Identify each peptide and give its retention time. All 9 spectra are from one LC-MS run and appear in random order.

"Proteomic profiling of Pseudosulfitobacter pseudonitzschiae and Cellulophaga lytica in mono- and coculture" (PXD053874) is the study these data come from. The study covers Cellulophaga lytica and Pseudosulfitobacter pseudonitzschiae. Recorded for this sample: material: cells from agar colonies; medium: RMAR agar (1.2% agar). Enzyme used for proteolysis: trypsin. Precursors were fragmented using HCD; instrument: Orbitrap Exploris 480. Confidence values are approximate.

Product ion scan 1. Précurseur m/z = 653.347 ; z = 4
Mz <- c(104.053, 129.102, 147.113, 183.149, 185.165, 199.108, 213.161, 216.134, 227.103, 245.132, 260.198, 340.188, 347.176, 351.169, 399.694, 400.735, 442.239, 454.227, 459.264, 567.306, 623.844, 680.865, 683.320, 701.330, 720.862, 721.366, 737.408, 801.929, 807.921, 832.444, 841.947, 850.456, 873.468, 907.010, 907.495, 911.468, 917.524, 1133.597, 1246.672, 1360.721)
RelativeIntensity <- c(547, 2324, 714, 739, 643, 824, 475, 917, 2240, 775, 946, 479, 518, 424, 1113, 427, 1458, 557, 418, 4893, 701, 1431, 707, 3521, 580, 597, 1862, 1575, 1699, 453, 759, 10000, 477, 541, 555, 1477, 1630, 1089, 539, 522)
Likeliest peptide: SKMPEAGPLPEINLSEPQRFELK, 0.99
Labelled peaks: 147.113 [y1]; 260.198 [y2]; 917.524 [y7]; 459.264 [y7++]; 1133.597 [y9]; 567.306 [y9++]; 1246.672 [y10]; 623.844 [y10++]; 1360.721 [y11]; 680.865 [y11++]; 737.408 [y12++]; 801.929 [y13++]; 850.456 [y14++]; 216.134 [b2]; 347.176 [b3]; 701.330 [b7]; 351.169 [b7++]; 399.694 [b8++]; 911.468 [b9]; 129.102 [y1-H2O]; 841.947 [y14-NH3++]; 199.108 [b2-NH3]; 683.320 [b7-H2O]; 227.103 [int PE]; 340.188 [int LPE]; 454.227 [int PEIN]; 104.053 [imm(M)]
Eluted at 33.3 min

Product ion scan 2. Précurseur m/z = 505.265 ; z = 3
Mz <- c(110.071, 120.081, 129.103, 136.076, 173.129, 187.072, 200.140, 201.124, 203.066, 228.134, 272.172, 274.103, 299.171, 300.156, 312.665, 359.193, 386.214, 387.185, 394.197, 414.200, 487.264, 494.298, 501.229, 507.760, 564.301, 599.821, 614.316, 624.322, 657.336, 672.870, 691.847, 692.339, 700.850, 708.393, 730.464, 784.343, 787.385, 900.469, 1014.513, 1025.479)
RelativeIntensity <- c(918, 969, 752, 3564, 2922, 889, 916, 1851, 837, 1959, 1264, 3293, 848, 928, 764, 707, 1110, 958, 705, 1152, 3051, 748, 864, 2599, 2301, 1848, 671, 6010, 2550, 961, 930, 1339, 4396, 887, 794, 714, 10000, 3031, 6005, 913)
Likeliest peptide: LSDAINIYHTNPR, 0.99
Labelled peaks: 272.172 [y2]; 386.214 [y3]; 487.264 [y4]; 624.322 [y5]; 312.665 [y5++]; 787.385 [y6]; 394.197 [y6++]; 900.469 [y7]; 1014.513 [y8]; 507.760 [y8++]; 564.301 [y9++]; 599.821 [y10++]; 657.336 [y11++]; 700.850 [y12++]; 201.124 [b2]; 387.185 [b4]; 614.316 [b6]; 691.847 [y12-H2O++]; 692.339 [y12-NH3++]; 173.129 [a2]; 359.193 [a4]; 187.072 [int DA]; 200.140 [int IN-CO]; 203.066 [int SD]; 228.134 [int IN]; 274.103 [int SDA]; 299.171 [int AIN]; 300.156 [int DAI]; 414.200 [int DAIN]; 110.071 [imm(H)]; 136.076 [imm(Y)]
Eluted at 21.8 min

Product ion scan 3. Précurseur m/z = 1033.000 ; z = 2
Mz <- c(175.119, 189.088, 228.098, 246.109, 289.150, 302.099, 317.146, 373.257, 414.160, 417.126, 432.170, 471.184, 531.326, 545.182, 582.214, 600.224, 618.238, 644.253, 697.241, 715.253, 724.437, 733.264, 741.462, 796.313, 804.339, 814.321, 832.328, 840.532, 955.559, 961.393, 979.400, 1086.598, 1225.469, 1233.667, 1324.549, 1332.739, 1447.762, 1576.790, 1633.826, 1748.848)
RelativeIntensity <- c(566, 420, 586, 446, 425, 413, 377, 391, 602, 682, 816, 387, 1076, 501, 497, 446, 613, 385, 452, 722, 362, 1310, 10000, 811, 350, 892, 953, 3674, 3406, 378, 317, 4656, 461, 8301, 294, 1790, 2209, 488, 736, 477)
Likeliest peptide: STGADGEDVFMDVPLGTVVR, 0.99
Labelled peaks: 175.119 [y1]; 373.257 [y3]; 531.326 [y5]; 741.462 [y7]; 840.532 [y8]; 955.559 [y9]; 1086.598 [y10]; 1233.667 [y11]; 1332.739 [y12]; 1447.762 [y13]; 1633.826 [y15]; 1748.848 [y16]; 189.088 [b2]; 246.109 [b3]; 317.146 [b4]; 432.170 [b5]; 618.238 [b7]; 733.264 [b8]; 832.328 [b9]; 979.400 [b10]; 1225.469 [b12]; 1324.549 [b13]; 724.437 [y7-NH3]; 228.098 [b3-H2O]; 414.160 [b5-H2O]; 471.184 [b6-H2O]; 600.224 [b7-H2O]; 715.253 [b8-H2O]; 814.321 [b9-H2O]; 961.393 [b10-H2O]; 289.150 [a4]; 804.339 [a9]; 302.099 [int DGE]; 417.126 [int DGED]
Eluted at 41.3 min

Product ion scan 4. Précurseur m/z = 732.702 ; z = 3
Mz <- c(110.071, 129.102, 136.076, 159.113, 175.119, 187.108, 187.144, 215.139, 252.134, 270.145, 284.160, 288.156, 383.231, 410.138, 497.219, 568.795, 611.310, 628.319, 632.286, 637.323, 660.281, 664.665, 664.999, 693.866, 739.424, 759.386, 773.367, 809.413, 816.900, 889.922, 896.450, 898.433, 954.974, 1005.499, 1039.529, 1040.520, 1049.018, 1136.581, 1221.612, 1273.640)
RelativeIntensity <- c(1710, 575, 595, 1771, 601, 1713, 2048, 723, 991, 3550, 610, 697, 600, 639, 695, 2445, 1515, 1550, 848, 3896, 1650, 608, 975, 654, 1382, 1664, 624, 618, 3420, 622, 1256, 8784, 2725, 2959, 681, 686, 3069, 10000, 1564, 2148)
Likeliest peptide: VSTLYDMIHPNADNHLTVR, 0.99
Labelled peaks: 175.119 [y1]; 739.424 [y6]; 1039.529 [y9]; 1136.581 [y10]; 568.795 [y10++]; 1273.640 [y11]; 637.323 [y11++]; 693.866 [y12++]; 759.386 [y13++]; 816.900 [y14++]; 898.433 [y15++]; 954.974 [y16++]; 1005.499 [y17++]; 1049.018 [y18++]; 187.108 [b2]; 288.156 [b3]; 628.319 [y11-H2O++]; 889.922 [y15-NH3++]; 270.145 [b3-H2O]; 383.231 [b4-H2O]; 159.113 [a2]; 187.144 [int TL-CO]; 215.139 [int TL]; 410.138 [int YDM]; 497.219 [int DMIH]; 110.071 [imm(H)]; 136.076 [imm(Y)]
Eluted at 30.0 min

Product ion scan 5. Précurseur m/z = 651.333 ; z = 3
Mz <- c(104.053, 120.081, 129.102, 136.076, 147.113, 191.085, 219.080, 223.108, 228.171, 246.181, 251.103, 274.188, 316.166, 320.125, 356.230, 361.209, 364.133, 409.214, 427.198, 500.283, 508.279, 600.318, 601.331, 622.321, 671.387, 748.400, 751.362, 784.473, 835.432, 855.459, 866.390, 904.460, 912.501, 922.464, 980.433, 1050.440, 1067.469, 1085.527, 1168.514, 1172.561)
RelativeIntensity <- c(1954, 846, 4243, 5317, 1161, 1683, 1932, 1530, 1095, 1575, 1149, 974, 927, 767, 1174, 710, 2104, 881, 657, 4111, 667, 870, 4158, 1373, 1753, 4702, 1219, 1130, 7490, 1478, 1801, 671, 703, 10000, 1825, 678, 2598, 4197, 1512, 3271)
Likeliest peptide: VKQPFALTSNDENFDVK, 0.99
Labelled peaks: 147.113 [y1]; 246.181 [y2]; 361.209 [y3]; 508.279 [y4]; 622.321 [y5]; 751.362 [y6]; 866.390 [y7]; 980.433 [y8]; 1067.469 [y9]; 1168.514 [y10]; 228.171 [b2]; 356.230 [b3]; 671.387 [b6]; 784.473 [b7]; 129.102 [y1-H2O]; 1050.440 [y9-NH3]; 316.166 [int PFA]; 120.081 [imm(F)]
Looks chimeric with: MSYSSFTPEVR, charge 2, m/z 652.31; its peaks: 219.080 [b2]; 274.188 [y2]; 500.283 [y4]; 601.331 [y5]; 748.400 [y6]; 835.432 [y7]; 922.464 [y8]; 1085.527 [y9]; 1172.561 [y10]
Eluted at 27.9 min

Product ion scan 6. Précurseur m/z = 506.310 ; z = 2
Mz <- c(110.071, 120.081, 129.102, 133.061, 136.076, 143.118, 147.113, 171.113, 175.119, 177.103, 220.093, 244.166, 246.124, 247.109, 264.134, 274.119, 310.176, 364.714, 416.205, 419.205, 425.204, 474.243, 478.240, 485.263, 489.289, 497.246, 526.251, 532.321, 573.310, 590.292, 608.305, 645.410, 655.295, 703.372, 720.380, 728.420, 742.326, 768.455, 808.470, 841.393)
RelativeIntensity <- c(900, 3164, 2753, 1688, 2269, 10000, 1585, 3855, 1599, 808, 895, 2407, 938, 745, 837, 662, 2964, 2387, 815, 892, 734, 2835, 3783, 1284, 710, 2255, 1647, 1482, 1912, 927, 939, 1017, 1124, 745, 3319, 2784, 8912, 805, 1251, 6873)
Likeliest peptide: LGLPHHLPK, 0.99
Labelled peaks: 147.113 [y1]; 244.166 [y2]; 728.420 [y6]; 364.714 [y6++]; 171.113 [b2]; 768.455 [b7]; 129.102 [y1-H2O]; 143.118 [a2]; 485.263 [int LPHH]; 110.071 [imm(H)]
Eluted at 16.7 min

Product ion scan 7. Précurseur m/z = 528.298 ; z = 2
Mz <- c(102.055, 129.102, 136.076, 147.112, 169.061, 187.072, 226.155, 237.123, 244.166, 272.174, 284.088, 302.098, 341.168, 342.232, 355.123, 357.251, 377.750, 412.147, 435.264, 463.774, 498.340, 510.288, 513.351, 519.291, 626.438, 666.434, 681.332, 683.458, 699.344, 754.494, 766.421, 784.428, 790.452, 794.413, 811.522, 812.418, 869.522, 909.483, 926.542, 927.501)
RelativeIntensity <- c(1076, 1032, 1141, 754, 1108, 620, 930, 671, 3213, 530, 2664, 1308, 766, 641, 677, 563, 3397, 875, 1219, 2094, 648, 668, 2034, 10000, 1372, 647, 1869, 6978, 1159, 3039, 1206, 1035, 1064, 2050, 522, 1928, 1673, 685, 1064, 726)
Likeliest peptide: EGDAGIRLPK, 0.99
Labelled peaks: 147.112 [y1]; 244.166 [y2]; 357.251 [y3]; 513.351 [y4]; 626.438 [y5]; 683.458 [y6]; 342.232 [y6++]; 754.494 [y7]; 377.750 [y7++]; 869.522 [y8]; 435.264 [y8++]; 926.542 [y9]; 463.774 [y9++]; 187.072 [b2]; 302.098 [b3]; 699.344 [b7]; 909.483 [b9]; 129.102 [y1-H2O]; 226.155 [y2-H2O]; 666.434 [y6-NH3]; 169.061 [b2-H2O]; 284.088 [b3-H2O]; 355.123 [b4-H2O]; 412.147 [b5-H2O]; 681.332 [b7-H2O]; 341.168 [b7-H2O++]; 794.413 [b8-H2O]; 102.055 [a1]; 519.291 [precursor-H2O++]
Eluted at 17.6 min

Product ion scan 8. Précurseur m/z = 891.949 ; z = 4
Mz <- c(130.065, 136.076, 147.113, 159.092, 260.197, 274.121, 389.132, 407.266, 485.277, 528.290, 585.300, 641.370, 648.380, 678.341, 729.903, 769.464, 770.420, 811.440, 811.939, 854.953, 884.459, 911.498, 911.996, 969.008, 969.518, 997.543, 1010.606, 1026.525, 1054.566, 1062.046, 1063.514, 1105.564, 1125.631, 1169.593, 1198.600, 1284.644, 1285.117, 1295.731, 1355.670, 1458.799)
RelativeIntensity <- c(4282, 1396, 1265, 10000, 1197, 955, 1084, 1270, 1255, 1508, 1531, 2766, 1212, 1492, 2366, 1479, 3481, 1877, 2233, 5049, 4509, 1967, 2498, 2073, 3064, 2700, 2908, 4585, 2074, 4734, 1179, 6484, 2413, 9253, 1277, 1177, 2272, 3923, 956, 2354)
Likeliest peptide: GSLNRIENLGDWSADDLSYYGLDGAIKYAFLK, 0.99
Labelled peaks: 147.113 [y1]; 260.197 [y2]; 407.266 [y3]; 769.464 [y6]; 1010.606 [y9]; 1125.631 [y10]; 1295.731 [y12]; 648.380 [y12++]; 1458.799 [y13]; 729.903 [y13++]; 811.440 [y14++]; 854.953 [y15++]; 911.498 [y16++]; 969.008 [y17++]; 1026.525 [y18++]; 1062.046 [y19++]; 1105.564 [y20++]; 1198.600 [y21++]; 528.290 [b5]; 641.370 [b6]; 770.420 [b7]; 884.459 [b8]; 997.543 [b9]; 1054.566 [b10]; 1169.593 [b11]; 585.300 [b11++]; 1355.670 [b12]; 678.341 [b12++]; 274.121 [int WS]; 389.132 [int SADD]; 136.076 [imm(Y)]; 159.092 [imm(W)]; 811.939 [y14++ isotope]; 911.996 [y16++ isotope]; 969.518 [y17++ isotope]
Eluted at 48.6 min

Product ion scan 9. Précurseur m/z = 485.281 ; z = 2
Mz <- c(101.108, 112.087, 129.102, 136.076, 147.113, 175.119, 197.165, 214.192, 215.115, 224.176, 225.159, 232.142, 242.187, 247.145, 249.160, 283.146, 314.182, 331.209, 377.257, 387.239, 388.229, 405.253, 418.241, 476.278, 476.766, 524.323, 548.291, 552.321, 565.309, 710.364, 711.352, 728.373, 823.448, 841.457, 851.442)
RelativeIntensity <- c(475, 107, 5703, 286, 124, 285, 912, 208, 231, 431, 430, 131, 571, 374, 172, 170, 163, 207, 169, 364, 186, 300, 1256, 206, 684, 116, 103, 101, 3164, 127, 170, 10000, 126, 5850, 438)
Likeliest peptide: KLYFSVGR, 0.99
Labelled peaks: 175.119 [y1]; 232.142 [y2]; 331.209 [y3]; 418.241 [y4]; 565.309 [y5]; 728.373 [y6]; 841.457 [y7]; 242.187 [b2]; 405.253 [b3]; 552.321 [b4]; 215.115 [y2-NH3]; 314.182 [y3-NH3]; 710.364 [y6-H2O]; 711.352 [y6-NH3]; 823.448 [y7-H2O]; 224.176 [b2-H2O]; 225.159 [b2-NH3]; 387.239 [b3-H2O]; 101.108 [a1]; 214.192 [a2]; 377.257 [a3]; 524.323 [a4]; 476.278 [precursor-H2O++]; 476.766 [precursor-NH3++]; 112.087 [imm(R-NH3)]; 136.076 [imm(Y)]
Eluted at 23.3 min